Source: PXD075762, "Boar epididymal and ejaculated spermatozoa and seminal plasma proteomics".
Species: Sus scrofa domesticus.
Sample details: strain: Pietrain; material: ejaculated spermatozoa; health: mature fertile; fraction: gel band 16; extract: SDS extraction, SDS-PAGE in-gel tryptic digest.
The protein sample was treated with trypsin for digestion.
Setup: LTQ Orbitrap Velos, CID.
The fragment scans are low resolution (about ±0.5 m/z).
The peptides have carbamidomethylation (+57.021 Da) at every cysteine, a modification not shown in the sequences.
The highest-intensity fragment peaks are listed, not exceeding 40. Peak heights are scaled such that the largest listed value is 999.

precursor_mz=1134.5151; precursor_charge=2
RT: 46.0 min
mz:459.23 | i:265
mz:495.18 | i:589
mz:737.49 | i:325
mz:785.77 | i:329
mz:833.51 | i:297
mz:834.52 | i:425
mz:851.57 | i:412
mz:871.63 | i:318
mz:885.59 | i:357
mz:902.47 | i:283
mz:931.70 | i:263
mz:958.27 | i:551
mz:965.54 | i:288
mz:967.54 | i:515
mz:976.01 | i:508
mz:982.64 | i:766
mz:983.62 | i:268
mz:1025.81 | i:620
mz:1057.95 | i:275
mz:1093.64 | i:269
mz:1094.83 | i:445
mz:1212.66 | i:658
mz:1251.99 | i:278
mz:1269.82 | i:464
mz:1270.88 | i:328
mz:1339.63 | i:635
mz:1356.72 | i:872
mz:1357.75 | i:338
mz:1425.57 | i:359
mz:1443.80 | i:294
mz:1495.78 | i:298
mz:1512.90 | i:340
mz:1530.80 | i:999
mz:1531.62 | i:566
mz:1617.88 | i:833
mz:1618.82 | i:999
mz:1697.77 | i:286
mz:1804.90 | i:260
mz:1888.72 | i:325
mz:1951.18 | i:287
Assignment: FAVFGESSSSGTEMNNKNFSK
Estimated confidence: almost certain, 99%
Modified residues: none | Backbone bonds with an ion: 13 of 20 | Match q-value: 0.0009 | Measured neutral mass: 2267.016 Da
Annotation:
495.18 → y4
737.49 → y6
833.51 → y7-H2O
834.52 → y7-NH3
851.57 → y7
902.47 → y17++
965.54 → y8-NH3
976.01 → y18++
982.64 → y8
983.62 → y8 isotope
1025.81 → y19++
1093.64 → y9-H2O
1212.66 → y10
1269.82 → y11
1270.88 → y11 isotope
1356.72 → y12
1357.75 → y12 isotope
1443.80 → y13
1530.80 → y14
1531.62 → y14 isotope
1617.88 → y15
1618.82 → y15 isotope